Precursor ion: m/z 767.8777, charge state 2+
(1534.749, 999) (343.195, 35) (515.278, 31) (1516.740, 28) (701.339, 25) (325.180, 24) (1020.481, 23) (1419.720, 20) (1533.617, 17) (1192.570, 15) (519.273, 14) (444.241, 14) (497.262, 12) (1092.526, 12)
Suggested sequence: DKVTAGEDSITVDGK, 90%
PTMs: none
Intensity explained: 93%
Bonds covered: 6 of 14
Measured neutral mass: 1533.741 Da
Residues whose order the peaks leave open: K2-V3, G6-E7, D8-I10, T11-K15
Matched peaks: y5 at 519.273 | y10 at 1020.481 | y12 at 1192.570 | y14 at 1419.720 | b3 at 343.195 | b4 at 444.241 | b5 at 515.278 | b7 at 701.339 | precursor at 1534.749

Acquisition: Proteins were proteolysed with trypsin.